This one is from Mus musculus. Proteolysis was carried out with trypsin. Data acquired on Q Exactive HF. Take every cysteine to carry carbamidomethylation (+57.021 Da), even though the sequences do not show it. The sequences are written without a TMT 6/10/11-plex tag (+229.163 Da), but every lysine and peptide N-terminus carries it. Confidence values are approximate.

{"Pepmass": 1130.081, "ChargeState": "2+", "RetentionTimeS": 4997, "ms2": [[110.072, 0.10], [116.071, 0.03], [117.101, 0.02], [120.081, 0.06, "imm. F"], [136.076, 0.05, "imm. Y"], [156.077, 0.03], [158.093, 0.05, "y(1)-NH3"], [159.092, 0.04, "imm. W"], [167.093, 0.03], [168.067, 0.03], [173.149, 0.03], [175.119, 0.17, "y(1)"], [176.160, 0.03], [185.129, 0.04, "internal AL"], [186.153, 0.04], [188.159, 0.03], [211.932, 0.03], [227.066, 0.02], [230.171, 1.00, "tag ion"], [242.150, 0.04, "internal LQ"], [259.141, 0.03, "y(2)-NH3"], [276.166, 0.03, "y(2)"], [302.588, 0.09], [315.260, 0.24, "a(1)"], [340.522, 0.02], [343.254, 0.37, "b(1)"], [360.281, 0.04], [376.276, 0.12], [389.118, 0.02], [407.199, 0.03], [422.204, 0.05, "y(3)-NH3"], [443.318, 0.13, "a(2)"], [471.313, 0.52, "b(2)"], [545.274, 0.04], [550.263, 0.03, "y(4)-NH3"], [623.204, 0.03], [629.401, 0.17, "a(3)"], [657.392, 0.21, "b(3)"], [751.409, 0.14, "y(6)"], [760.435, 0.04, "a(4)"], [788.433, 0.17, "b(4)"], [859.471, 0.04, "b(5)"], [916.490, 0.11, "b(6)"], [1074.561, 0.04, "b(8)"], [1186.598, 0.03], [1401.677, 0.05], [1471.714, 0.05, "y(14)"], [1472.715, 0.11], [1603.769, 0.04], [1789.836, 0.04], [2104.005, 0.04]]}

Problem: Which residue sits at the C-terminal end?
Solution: Arginine (R).

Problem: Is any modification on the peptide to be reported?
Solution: No modification to report.

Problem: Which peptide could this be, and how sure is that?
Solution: {"LQWMAGGTFTGEALQYTR": "99%"}

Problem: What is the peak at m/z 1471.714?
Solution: m/z 1471.714 corresponds to y(14), i.e. the last 14 residues (AGGTFTGEALQYTR), charge 1+.

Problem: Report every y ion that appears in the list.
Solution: y1, y2, y6 and y14.